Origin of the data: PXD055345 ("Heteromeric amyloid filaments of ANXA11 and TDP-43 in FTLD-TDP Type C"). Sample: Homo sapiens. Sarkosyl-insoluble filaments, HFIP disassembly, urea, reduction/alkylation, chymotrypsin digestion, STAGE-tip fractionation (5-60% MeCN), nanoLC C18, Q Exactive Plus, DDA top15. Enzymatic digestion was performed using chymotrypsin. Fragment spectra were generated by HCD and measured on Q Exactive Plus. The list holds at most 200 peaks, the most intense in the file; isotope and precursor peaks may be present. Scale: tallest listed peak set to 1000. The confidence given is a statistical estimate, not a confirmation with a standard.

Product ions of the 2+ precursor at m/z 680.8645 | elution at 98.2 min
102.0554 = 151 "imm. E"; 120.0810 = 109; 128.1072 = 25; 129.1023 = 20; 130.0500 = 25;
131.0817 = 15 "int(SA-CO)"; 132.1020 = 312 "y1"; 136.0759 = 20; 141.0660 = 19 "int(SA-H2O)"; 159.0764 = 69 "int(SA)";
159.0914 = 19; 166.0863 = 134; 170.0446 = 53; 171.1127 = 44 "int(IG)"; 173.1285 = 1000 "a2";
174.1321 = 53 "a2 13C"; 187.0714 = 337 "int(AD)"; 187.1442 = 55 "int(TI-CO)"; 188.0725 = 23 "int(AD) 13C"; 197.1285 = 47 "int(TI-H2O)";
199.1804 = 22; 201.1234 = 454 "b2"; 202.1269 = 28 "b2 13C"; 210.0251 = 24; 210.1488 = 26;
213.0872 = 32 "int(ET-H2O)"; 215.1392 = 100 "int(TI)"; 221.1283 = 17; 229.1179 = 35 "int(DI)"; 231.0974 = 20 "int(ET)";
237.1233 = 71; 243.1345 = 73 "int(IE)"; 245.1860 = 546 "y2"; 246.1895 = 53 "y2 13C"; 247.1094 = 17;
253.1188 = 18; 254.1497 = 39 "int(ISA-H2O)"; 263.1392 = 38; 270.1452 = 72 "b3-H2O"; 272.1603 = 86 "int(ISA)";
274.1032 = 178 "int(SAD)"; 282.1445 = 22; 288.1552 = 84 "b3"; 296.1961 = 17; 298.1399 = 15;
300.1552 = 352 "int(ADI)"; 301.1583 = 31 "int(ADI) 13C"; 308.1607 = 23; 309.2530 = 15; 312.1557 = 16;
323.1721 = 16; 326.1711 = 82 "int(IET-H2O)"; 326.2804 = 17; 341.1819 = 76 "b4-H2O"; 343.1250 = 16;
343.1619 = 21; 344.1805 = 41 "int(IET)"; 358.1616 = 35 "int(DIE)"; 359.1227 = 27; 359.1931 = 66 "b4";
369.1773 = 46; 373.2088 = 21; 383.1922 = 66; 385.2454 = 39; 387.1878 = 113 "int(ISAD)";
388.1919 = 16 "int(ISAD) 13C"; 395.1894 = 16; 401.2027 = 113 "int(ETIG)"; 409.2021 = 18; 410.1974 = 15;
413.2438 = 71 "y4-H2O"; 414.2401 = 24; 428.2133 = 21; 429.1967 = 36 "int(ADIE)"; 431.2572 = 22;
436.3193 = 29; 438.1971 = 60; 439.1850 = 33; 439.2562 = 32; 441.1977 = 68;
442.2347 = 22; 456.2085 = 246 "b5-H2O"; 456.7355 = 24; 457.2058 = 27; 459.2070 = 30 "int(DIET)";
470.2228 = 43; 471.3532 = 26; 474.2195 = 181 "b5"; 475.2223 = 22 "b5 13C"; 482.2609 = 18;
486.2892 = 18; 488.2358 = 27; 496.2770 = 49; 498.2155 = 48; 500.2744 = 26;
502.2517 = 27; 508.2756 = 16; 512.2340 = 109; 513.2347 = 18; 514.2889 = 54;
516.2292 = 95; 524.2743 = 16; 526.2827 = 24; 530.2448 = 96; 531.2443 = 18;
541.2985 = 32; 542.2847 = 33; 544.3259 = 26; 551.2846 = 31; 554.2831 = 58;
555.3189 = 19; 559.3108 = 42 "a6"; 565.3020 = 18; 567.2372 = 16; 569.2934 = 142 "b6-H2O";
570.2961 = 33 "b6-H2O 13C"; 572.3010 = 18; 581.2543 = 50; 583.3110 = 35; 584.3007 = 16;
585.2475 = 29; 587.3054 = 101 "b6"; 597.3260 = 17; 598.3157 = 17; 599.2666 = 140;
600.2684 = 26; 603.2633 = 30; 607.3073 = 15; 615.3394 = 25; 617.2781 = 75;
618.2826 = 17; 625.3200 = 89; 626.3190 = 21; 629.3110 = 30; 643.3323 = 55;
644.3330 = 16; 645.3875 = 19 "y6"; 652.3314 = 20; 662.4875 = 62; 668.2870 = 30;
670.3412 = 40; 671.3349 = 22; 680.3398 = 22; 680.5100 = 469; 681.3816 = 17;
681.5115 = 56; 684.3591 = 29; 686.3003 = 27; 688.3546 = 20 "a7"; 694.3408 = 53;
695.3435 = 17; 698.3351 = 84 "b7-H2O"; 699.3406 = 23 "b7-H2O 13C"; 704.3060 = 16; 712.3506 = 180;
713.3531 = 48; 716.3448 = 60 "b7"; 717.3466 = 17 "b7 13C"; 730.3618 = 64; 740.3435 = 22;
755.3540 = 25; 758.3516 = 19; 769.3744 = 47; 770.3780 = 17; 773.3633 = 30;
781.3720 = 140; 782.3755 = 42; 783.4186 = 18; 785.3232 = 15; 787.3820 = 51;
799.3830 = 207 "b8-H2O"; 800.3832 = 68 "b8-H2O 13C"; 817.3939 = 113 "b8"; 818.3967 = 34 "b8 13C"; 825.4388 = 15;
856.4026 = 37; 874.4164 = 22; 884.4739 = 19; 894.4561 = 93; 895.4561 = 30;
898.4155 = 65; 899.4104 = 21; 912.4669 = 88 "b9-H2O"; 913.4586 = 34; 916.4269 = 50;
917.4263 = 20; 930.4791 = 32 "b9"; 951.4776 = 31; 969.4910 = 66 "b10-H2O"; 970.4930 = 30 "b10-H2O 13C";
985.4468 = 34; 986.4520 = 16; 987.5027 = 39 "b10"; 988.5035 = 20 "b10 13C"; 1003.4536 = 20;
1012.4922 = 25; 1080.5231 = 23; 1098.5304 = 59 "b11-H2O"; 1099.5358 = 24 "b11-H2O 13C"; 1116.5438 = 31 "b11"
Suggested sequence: SISADIETIGEIL
Confidence in the match: 99%
Alternative assignments: nothing close
Formula: C59H101N13O23 | Calculated mass: 1359.7133 Da | Share of listed intensity explained: 56% | Taxon: Homo sapiens | Precursor neutral mass: 1359.714 Da | Order not shown by the fragments: S1-I2